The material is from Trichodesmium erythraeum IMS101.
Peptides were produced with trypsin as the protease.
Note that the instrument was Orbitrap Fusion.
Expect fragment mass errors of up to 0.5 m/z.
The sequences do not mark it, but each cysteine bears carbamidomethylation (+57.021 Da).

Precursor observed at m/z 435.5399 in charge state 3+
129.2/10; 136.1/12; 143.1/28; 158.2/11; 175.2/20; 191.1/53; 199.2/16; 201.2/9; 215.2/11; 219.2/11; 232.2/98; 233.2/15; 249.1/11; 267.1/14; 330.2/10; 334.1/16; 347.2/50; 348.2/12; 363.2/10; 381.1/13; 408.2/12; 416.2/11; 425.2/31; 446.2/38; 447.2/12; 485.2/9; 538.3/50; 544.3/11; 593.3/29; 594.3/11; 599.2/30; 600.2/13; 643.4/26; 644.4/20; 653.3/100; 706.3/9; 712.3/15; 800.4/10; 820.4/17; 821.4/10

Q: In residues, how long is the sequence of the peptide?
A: Number of residues: 11.

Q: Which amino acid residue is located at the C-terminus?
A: Arginine (R).

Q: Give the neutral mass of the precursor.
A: The calculation (m/z − 1.00728) × 3 returns 1303.598 Da.

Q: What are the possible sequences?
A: {"SMEHNLFVDGR": "99%"}

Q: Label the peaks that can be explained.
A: 175.2 -> y1+, 232.2 -> y2+, 347.2 -> y3+, 446.2 -> y4+, 593.3 -> y5+, 706.3 -> y6+, 820.4 -> y7+, 363.2 -> y9+++, 219.2 -> b2+, 485.2 -> b4+, 599.2 -> b5+, 712.3 -> b6+, 191.1 -> a2+, 330.2 -> y3-NH3+ or b3-H2O+, 447.2 -> y4+ M+1, 594.3 -> y5+ M+1, 600.2 -> b5+ M+1, 821.4 -> y7+ M+1

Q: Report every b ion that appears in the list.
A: b2, b4, b5 and b6.

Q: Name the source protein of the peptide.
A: UDP-glucose 6-dehydrogenase (Tery_2477, Q111Y8), residues 441 to 451.

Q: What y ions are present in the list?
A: y1, y2, y3, y4, y5, y6, y7 and y9.

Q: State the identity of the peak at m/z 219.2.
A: That's b2+ at m/z 219.2, in other words the first 2 residues (SM), charge 1+.